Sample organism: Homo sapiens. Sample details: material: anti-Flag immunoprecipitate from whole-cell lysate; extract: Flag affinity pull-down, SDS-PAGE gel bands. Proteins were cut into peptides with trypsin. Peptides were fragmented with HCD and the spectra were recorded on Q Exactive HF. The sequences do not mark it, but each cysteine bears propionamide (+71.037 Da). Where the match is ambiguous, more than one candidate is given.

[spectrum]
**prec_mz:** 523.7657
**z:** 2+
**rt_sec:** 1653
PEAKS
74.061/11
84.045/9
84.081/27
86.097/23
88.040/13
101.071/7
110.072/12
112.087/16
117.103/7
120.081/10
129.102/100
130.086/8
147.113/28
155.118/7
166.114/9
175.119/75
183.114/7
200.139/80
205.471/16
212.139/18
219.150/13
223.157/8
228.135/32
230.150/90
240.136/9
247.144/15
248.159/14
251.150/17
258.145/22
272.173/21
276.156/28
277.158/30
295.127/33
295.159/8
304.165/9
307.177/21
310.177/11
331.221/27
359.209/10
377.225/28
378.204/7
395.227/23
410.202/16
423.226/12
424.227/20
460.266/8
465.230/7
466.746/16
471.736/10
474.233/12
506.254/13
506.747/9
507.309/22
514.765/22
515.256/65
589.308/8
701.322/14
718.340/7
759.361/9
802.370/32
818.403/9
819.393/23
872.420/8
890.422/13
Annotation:
y_1	175.119
y_2	331.221
y_3	460.266
y_4	589.308
y_4²⁺	295.159
y_5	718.340
y_6	819.393
y_6²⁺	410.202
y_7²⁺	466.746
b_2	228.135
b_7	872.420
y_5-NH3	701.322
y_6-NH3	802.370
a_2	200.139
parent-H2O²⁺	514.765
parent-NH3²⁺	515.256
imm. T	74.061
imm. E-H2O	84.045
imm. L/I	86.097
imm. R-NH3	112.087
ID: NLTEEERR, probability 99%
Modified residues: none | Elemental formula: C41H71N15O17 | Theoretical neutral mass: 1045.5152 Da | Source protein: Microfibrillar-associated protein 1 (MFAP1, P55081) | Taxon: Homo sapiens | Measured neutral mass: 1045.517 Da | Order not fixed by the main ion series: none